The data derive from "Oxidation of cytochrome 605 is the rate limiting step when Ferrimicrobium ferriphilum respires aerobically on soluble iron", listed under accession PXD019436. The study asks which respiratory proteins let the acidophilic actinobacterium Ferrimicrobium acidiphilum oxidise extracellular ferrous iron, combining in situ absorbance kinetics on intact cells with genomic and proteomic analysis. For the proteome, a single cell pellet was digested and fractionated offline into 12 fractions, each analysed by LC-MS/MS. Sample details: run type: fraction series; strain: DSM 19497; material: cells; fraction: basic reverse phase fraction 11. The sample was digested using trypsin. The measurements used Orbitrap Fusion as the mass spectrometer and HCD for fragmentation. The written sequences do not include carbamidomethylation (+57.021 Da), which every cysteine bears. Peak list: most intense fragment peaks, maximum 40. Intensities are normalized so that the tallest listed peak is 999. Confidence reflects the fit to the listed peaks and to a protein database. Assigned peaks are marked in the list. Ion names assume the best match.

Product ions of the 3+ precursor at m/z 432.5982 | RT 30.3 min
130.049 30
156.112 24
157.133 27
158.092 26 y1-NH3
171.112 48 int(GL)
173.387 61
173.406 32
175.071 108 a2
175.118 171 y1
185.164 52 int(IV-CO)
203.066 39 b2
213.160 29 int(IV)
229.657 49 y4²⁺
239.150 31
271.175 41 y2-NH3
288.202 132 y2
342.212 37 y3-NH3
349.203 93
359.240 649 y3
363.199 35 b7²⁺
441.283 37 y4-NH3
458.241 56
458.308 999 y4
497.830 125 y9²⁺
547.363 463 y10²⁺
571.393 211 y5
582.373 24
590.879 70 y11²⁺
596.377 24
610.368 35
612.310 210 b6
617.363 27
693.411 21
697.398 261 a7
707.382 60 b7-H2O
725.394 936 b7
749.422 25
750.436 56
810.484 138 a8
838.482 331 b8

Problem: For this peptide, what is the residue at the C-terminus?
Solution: The residue is arginine (R).

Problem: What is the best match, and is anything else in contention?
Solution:
1) DSVRPGLIVALR, 0.99

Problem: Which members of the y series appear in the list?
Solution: y1, y2, y3, y4, y5, y9, y10 and y11.

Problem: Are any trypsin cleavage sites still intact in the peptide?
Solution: None were missed.

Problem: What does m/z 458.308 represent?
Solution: m/z 458.308 is due to y4, that is, the last 4 residues (VALR), charge 1+.

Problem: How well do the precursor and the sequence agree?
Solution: m/z (calc) = 432.5980; error = +0.5 ppm.